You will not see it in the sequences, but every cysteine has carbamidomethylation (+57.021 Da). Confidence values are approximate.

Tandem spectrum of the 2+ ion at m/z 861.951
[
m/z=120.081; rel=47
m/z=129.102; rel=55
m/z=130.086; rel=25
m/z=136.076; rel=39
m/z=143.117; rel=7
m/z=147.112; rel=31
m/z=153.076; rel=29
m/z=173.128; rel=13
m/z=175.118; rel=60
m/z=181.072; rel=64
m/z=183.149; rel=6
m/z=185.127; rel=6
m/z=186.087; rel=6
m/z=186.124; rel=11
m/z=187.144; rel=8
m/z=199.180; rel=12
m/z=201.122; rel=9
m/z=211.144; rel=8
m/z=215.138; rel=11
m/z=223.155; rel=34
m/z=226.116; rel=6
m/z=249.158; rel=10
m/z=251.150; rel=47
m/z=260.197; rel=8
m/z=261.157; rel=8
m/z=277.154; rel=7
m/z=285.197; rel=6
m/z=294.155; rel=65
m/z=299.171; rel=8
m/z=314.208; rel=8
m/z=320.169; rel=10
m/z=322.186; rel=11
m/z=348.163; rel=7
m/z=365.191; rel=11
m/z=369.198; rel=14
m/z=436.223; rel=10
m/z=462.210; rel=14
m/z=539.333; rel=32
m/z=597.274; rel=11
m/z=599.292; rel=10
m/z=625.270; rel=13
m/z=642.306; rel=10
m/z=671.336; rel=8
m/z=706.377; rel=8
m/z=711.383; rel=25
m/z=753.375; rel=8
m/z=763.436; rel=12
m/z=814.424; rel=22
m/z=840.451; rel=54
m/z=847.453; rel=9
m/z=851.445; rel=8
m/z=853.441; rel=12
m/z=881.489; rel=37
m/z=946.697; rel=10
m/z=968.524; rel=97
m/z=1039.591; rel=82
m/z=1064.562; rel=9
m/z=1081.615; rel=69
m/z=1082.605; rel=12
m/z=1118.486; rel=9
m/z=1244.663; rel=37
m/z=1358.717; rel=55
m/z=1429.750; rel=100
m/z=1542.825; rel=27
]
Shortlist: {"(+43.01)-HIANYISGIQTIGHR": 0.99}
Calculated monoisotopic mass: 1721.8962 Da | Matched intensity: 57% | Organism: Homo sapiens | Precursor neutral mass: 1721.887 Da | Stretches of unproven order: G8-I9, Q10-I12
Matched peaks: 175.12 -> y1; 369.20 -> y3; 711.38 -> y6; 881.49 -> y8; 968.52 -> y9; 1081.62 -> y10; 1244.66 -> y11; 1358.72 -> y12; 1429.75 -> y13; 1542.83 -> y14; 181.07 -> b1; 294.16 -> b2; 365.19 -> b3; 642.31 -> b5; 706.38 -> b13(2+); 671.34 -> y12-NH3(2+); 462.21 -> b4-NH3; 625.27 -> b5-NH3; 153.08 -> a1; 853.44 -> precursor-NH3(2+); 173.13 -> internal IS-CO; 185.13 -> internal IA; 186.09 -> internal AN; 187.14 -> internal TI-CO; 201.12 -> internal IS; 215.14 -> internal TI; 249.16 -> internal YI-CO; 277.15 -> internal YI; 299.17 -> internal IAN; 136.08 -> immonium Y

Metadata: The sample comes from Homo sapiens. Sample conditions: run type: fraction series; strain: HEK293; material: cells; dose: 1 mg peptide; fraction: 06. Digestion: trypsin. These are HCD spectra.